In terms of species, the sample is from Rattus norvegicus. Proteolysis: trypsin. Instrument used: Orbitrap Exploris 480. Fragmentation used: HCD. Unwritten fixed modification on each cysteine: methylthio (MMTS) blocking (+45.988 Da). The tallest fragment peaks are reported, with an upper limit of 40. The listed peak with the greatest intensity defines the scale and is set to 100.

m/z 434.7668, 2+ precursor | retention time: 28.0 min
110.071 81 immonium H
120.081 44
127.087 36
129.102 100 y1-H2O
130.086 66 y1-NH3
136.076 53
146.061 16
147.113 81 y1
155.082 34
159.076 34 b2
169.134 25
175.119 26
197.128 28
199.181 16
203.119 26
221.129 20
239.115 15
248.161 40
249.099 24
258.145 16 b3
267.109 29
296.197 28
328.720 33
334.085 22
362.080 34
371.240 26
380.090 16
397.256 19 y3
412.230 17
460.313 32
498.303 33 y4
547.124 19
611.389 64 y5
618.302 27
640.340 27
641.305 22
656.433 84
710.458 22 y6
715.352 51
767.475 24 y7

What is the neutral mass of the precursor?
(m/z − 1.00728) × 2 = 867.519 Da.

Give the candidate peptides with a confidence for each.
TGVLTHLK (firm)

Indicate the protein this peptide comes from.
Methionine synthase reductase (Mtrr, Q498R1), residues 600 to 607.

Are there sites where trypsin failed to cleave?
No site was missed.